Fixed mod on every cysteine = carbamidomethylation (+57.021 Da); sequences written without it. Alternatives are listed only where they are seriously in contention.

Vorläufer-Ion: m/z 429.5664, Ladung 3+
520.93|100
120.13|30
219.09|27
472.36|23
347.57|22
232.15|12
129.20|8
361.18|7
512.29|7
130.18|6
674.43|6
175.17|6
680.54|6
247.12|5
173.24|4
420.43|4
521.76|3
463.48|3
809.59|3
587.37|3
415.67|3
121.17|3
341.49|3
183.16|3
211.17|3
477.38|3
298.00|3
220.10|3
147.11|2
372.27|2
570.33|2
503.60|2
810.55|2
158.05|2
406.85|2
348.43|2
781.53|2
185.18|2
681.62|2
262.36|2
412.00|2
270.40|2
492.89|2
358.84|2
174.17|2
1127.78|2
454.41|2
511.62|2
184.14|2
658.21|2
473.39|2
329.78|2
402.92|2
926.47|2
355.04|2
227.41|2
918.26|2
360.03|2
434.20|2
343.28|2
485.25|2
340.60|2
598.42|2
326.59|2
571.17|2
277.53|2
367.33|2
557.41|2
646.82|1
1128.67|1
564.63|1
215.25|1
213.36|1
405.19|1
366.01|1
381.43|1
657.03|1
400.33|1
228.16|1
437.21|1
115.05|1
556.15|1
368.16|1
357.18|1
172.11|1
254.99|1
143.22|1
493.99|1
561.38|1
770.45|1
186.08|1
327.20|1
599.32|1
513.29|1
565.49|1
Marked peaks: 175.17 [y1 +R]; 232.15 [y2 +G]; 361.18 [y3 +E]; 587.37 [y5 +PE]; 674.43 [y6 +S]; 415.67 [y7^2 +R]; 472.36 [y8^2 +L]; 520.93 [y9^2 +P]; 347.57 [y9^3]; 247.12 [b2 +FV]; 406.85 [y7-18^2]; 219.09 [a2]; 120.13 [imm. F]
Ranked matches:
  FVPLRSPEEGR (confidence 99%)
Modifications: none
Formula: C57H91N17O17
Theoretical neutral mass: 1285.6779 Da
Cleavages seen: 8 of 10
Observed mass: 1285.677 Da
Stretches of unproven order: F1-V2, P7-E8

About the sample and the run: Organism of origin: Methylorubrum extorquens PA1. The protease here was trypsin. Mass spectrometer Orbitrap Fusion, fragmentation HCD. The fragment scans are low resolution (about ±0.5 m/z).